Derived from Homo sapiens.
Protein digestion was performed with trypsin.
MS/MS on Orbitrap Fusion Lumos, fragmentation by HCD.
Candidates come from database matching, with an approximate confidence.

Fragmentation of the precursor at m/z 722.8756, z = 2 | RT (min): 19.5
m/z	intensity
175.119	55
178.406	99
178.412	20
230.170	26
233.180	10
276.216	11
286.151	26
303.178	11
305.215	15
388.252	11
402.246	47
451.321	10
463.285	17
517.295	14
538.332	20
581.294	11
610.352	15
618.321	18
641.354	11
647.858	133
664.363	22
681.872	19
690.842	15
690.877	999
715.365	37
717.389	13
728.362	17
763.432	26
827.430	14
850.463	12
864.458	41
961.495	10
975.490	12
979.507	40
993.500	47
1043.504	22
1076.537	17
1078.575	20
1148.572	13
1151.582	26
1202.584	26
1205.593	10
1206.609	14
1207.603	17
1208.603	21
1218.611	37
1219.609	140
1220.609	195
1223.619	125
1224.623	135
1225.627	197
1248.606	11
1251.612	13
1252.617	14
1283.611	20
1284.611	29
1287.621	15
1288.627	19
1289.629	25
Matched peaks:
y1: 175.119
y2-NH3: 286.151
y2: 303.178
tag ion: 305.215
y3: 402.246
b2-CH4SO: 517.295
b2: 581.294
y5: 618.321
b3-CH4SO: 664.363
prec-CH4SO++: 690.877
y6: 717.389
b3: 728.362
b4-CH4SO: 763.432
b4: 827.430
b5-CH4SO: 850.463
y7: 864.458
y8-H2O: 975.490
b6-CH4SO: 979.507
y8: 993.500
b6: 1043.504
b7-CH4SO: 1078.575
b8-H2O: 1252.617
ID: [+304.2071]-M[+15.9949]EFVSEVQR (confidence 90%)
PTMs: a TMTpro tag on the N-terminus and oxidation on M1
Formula: C56[13C]7H102N14[15N]2O20S
Theoretical neutral mass: 1443.7353 Da
Error: +1.0 ppm
Share of listed intensity explained: 49%
Bonds covered: 7 of 8
Protein match: Small ribosomal subunit protein mS26 (MRPS26, Q9BYN8)
Position in protein: 72-80
Protein's organism: Homo sapiens
Neutral mass: 1443.737 Da
Order not shown by the fragments: S5-E6